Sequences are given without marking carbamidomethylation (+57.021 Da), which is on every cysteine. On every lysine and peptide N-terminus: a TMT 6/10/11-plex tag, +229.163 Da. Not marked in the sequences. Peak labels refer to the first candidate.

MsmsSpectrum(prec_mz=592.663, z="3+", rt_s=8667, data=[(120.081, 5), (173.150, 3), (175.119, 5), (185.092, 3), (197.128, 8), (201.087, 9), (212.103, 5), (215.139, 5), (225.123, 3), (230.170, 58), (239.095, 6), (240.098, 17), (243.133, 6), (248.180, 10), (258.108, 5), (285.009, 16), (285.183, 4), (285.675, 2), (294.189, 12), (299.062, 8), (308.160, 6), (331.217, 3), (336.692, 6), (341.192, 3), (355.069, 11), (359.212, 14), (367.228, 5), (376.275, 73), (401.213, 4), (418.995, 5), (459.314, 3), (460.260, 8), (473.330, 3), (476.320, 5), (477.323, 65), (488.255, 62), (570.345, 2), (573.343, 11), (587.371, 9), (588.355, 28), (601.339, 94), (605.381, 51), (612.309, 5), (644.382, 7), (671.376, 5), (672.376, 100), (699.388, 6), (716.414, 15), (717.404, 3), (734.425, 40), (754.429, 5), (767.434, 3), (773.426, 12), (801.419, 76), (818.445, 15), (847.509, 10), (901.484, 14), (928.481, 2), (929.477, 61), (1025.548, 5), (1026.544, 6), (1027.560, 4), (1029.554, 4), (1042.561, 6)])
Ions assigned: y1 +K at 376.275 | y2 +T at 477.323 | y3 +Q at 605.381 | y4 +E at 734.425 | y5 +L at 847.509 | b1 +E at 359.212 | b2 +E at 488.255 | b3 +L at 601.339 | b4 +A at 672.376 | b5 +E at 801.419 | b6 +Q at 929.477 | b7 +L at 1042.561 | y2-H2O at 459.314 | y3-H2O at 587.371 | y3-NH3 at 588.355 | y3-H2O(2+) at 294.189 | y4-H2O at 716.414 | y4-NH3 at 717.404 | a1 at 331.217 | a2 at 460.260 | a3 at 573.343 | a4 at 644.382 | a5 at 773.426 | a6 at 901.484 | int. AE at 201.087 | int. EL-CO at 215.139 | int. EL-H2O at 225.123 | int. EQ-H2O at 240.098 | int. EL at 243.133 | int. EQ at 258.108 | tag ion at 230.170
Interpretation: EELAEQLEQTK
Match confidence: high
PTMs: only the fixed ones
Molecular formula: C71[13C]8H132N16[15N]2O27
Cleavages seen: 10 of 10
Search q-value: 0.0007
Source protein: Myosin-9 (MYH9, P35579)
Protein's organism: Homo sapiens
Neutral mass: 1774.967 Da
Residues the ladder does not order: none

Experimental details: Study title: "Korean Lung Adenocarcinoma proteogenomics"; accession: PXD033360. The material is from Homo sapiens. Sample conditions: material: lung tissue; clinical group: never-smoker lung adenocarcinoma without EGFR or ALK alteration; extract: tryptic peptides, high-pH reversed-phase fraction, global proteome; fraction: 18. Digestion protease: trypsin. Tandem mass spectra were obtained on Q Exactive by means of HCD fragmentation.